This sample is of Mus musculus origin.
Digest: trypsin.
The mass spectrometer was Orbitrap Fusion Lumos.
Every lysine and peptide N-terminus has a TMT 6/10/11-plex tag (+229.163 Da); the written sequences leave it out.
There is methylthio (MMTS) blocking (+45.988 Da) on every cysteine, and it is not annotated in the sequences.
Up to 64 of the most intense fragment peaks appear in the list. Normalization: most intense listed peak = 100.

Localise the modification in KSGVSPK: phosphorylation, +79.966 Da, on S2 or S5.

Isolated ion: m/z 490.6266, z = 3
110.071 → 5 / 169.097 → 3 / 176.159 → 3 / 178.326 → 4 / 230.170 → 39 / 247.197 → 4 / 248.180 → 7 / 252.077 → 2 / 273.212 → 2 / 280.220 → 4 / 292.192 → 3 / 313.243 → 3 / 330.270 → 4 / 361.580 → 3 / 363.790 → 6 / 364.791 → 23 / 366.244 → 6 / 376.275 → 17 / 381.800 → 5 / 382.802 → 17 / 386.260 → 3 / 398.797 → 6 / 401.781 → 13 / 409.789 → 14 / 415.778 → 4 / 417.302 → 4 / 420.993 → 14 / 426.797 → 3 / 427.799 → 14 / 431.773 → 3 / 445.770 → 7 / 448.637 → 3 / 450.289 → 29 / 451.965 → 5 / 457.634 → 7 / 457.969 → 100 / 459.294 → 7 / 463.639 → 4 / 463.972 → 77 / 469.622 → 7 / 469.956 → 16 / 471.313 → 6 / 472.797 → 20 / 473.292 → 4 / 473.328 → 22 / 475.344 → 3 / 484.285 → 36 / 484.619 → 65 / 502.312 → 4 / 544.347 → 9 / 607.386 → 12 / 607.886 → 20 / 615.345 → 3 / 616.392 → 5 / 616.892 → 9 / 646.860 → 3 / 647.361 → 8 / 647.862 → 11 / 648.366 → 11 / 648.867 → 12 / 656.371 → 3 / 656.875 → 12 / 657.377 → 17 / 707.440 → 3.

b3(2+) at 366.244 and b4(2+) at 415.778: consistent with S5, not with S2. The peptide is KSGVS[+79.9663]PK; the site is S5.

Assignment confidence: strong, 90%
Labelled peaks:
- 376.28: y1 +K
- 473.33: y2 +P
- 366.24: b3(2+) +KSG
- 415.78: b4(2+) +V
- 450.29: b5-98(2+)
- 457.97: prec-98(3+)
- 484.62: prec-18(3+)
- 230.17: intact tag